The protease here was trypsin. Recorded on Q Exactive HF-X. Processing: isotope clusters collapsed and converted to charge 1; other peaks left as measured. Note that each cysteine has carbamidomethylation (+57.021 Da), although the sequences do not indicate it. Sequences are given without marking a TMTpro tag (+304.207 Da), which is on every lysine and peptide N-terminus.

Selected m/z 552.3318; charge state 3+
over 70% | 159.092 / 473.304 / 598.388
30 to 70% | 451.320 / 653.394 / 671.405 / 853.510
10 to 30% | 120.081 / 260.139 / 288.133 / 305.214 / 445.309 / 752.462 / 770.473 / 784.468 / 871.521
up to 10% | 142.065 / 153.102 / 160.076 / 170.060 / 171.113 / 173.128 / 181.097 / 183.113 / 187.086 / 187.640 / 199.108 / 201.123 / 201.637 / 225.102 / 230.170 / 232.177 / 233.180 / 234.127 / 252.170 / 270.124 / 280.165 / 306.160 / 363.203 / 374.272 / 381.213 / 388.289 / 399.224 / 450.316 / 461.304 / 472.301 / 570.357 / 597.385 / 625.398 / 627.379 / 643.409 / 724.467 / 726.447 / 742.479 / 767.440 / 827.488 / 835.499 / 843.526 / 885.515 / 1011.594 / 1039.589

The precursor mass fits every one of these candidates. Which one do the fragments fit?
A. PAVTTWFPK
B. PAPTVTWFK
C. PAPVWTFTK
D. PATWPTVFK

B.

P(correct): 0.99
Identified fragments:
y2+ 598.388
imm. W 159.092
b2+ 473.304
y1+ 451.320
b4+ 671.405
b4-H2O+ 653.394
b6-H2O+ 853.510
b6+ 871.521
b5+ 770.473
y3+ 784.468
int(TW-CO) 260.139
int(TW) 288.133
imm. F 120.081
b5-H2O+ 752.462
intact tag 305.214
a2+ 445.309
int(PT-H2O) 181.097
y4+ 885.515
b7-H2O+ 1039.589
a4+ 643.409
a5+ 742.479
y3-NH3+ 767.440
b3+ 570.357
int(PT) 199.108
int(TV-H2O) 183.113
int(TV) 201.123
int(PT-CO) 171.113
int(TW-H2O) 270.124
a6+ 843.526
a1+ 374.272
int(TV-CO) 173.128
int(PTVT) 399.224